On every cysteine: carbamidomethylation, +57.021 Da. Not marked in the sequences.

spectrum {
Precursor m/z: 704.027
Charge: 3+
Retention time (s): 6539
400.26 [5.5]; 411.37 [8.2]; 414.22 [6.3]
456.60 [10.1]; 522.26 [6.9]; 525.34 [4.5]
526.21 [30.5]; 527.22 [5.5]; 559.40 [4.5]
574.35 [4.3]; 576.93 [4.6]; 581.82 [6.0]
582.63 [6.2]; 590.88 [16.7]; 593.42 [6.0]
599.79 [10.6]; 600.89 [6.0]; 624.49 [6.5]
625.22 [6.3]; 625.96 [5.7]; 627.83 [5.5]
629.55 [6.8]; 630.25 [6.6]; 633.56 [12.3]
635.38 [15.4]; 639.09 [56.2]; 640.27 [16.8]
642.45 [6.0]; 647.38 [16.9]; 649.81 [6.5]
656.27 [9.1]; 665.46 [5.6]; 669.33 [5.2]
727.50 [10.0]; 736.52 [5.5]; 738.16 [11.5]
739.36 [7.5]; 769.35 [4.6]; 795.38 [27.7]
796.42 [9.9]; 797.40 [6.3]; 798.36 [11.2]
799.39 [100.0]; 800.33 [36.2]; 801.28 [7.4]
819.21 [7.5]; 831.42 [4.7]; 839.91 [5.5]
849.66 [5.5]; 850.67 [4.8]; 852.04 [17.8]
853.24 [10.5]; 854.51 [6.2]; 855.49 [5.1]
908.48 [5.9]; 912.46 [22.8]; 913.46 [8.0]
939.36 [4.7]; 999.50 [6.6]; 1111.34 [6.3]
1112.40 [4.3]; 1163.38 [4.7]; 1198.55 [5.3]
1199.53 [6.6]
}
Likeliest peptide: none found
Precursor neutral mass: 2109.059 Da

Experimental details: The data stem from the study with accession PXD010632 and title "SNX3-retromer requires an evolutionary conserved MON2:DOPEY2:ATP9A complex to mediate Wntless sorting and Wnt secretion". The biological source of the sample is Homo sapiens. Sample details: strain: RPE-1; material: cell lysate; extract: GFP nanotrap immunoprecipitation; silac channels: GFP (light), GFP-SNX3 (medium), GFP-SNX12 (heavy). Proteolysis: trypsin. These are CID spectra acquired on LTQ Orbitrap Velos. Fragment masses are of low resolution, good to about 0.5 m/z.